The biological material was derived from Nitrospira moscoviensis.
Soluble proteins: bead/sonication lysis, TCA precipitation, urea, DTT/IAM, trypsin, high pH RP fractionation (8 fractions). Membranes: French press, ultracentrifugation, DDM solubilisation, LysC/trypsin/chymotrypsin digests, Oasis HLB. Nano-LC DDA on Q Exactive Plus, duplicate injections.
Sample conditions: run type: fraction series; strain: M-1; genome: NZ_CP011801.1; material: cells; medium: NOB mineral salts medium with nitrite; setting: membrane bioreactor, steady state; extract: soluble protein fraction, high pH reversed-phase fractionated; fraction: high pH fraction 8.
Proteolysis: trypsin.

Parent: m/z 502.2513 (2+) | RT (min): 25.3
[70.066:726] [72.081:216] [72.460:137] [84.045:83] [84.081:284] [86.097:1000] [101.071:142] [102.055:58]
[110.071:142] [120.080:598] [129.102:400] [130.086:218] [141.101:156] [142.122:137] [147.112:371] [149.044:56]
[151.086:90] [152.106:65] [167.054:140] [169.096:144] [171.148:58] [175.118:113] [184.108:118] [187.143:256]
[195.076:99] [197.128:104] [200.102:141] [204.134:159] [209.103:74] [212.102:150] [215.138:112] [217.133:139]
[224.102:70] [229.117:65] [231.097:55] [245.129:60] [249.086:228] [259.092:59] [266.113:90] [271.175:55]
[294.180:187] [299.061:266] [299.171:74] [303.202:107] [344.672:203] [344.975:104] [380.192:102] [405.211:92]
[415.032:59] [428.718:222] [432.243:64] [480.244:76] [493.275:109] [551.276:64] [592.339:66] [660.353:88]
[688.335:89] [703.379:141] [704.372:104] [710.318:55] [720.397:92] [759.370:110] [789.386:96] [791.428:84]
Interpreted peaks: 147.112 [y1], 294.180 [y2], 480.244 [y4], 551.276 [y5], 688.335 [y6], 344.672 [y6++], 759.370 [y7], 380.192 [y7++], 428.718 [y8++], 245.129 [b2], 710.318 [b7], 129.102 [y1-H2O], 130.086 [y1-NH3], 217.133 [a2], 70.066 [imm(P)], 84.081 [imm(K-NH3)], 110.071 [imm(H)], 120.080 [imm(F)]
Top candidate: FPAHADAFK (confidence 99%)
Elemental formula: C48H66N12O12 | Theoretical neutral mass: 1002.4923 Da | Mass error: -4.2 ppm | From protein: Uncharacterized protein (NITMOv2_0519, A0A0K2G7Q4) | Location: 377-385 | Stretches of unproven order: D6-A7